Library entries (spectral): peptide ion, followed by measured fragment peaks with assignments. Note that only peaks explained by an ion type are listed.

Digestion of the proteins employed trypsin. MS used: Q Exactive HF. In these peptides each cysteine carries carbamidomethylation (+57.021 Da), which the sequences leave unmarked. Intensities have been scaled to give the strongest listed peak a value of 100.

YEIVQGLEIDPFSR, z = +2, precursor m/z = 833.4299
101.0712  6 "imm. Q"
102.0551  6 "imm. E"
120.0807  35 "imm. F"
136.0753  38 "imm. Y"
143.1176  6 "GL-CO internal"
171.1125  7 "GL internal"
175.1188  24 "y(1)"
185.1647  17 "IV-CO internal"
213.1588  9 "IV internal"
215.1384  11 "EI-CO internal"
228.1337  10 "VQ internal"
243.1332  9 "EI internal"
265.1177  32 "a(2)"
293.1123  100 "b(2)"
300.1554  5 "GLE internal"
326.1713  12 "IDP internal"
341.2183  5 "IVQ internal"
406.1965  31 "b(3)"
489.2395  8 "y(4)-NH3"
506.2709  99 "y(4)"
621.3010  8 "y(5)"
734.3853  11 "y(6)"
863.4216  12 "y(7)"
976.5063  7 "y(8)"
1033.5299  46 "y(9)"
1143.5619  5 "b(10)-NH3"
1144.5677  11 "y(10)-NH3"
1161.5854  21 "y(10)"
1260.6611  16 "y(11)"
Conf.: secure, 99%